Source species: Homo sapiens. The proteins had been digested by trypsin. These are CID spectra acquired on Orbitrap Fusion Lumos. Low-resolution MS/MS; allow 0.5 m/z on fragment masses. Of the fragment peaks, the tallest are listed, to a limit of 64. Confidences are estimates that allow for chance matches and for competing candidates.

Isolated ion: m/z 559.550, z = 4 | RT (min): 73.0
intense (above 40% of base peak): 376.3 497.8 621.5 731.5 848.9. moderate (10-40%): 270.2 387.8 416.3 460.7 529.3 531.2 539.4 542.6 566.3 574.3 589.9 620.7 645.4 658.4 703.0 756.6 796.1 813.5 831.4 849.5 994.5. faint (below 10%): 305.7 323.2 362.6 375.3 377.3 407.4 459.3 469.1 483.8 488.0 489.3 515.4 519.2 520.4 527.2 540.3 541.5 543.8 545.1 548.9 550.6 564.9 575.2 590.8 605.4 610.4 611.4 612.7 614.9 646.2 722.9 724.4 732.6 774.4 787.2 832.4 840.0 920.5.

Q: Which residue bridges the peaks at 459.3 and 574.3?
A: Gap: 115.0 | Match: aspartate (D) | Residue mass: 115.0

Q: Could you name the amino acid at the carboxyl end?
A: Lysine (K)

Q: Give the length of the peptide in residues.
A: It has 17 residues.

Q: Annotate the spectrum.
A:
376.3: y(1) +K(+229.16)
539.4: y(2) +Y
270.2: y(2)++
610.4: y(3) +A
305.7: y(3)++
724.4: y(4) +N
920.5: y(6) +PV
460.7: y(6)++
529.3: y(7)++ +H
564.9: y(8)++ +A
621.5: y(9)++ +L
703.0: y(10)++ +Y
469.1: y(10)+++
731.5: y(11)++ +G
488.0: y(11)+++
796.1: y(12)++ +E
531.2: y(12)+++
459.3: b(3) +(+229.16)-SAA
574.3: b(4) +D
645.4: b(5) +A
774.4: b(6) +E
387.8: b(6)++
416.3: b(7)++ +G
994.5: b(8) +Y
497.8: b(8)++
589.9: b(10)++ +LA
658.4: b(11)++ +H
756.6: b(13)++ +PV
813.5: b(14)++ +N
848.9: b(15)++ +A
831.4: b(7) or y(13)++
377.3: y(1) iso1
540.3: y(2) iso1
575.2: b(4) iso1
646.2: b(5) iso1

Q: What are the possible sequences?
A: (+229.16)-SAADAEGYLAHPVNAYK(+229.16) (prob. 99%)